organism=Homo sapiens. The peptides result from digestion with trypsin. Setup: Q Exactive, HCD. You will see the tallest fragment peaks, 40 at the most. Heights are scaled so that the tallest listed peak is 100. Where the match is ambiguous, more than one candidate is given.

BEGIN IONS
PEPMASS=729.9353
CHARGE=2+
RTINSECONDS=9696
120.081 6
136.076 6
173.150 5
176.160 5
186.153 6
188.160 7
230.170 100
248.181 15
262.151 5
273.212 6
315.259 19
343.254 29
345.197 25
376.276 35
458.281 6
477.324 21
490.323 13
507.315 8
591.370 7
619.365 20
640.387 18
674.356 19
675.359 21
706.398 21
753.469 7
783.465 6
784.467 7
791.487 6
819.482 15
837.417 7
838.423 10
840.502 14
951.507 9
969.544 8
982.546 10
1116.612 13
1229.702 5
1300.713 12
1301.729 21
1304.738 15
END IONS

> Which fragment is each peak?
376.276 is y1 | 477.324 is y2 | 640.387 is y3 | 753.469 is y4 | 840.502 is y5 | 969.544 is y6 | 1116.612 is y7 | 343.254 is b1 | 490.323 is b2 | 619.365 is b3 | 706.398 is b4 | 819.482 is b5 | 982.546 is b6 | 315.259 is a1 | 591.370 is a3 | 791.487 is a5 | 120.081 is immonium F | 136.076 is immonium Y | 230.170 is tag ion

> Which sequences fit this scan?
(tmt)-LFESLYTK(tmt)
Probability correct: 0.99

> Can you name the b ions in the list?
b1, b2, b3, b4, b5 and b6.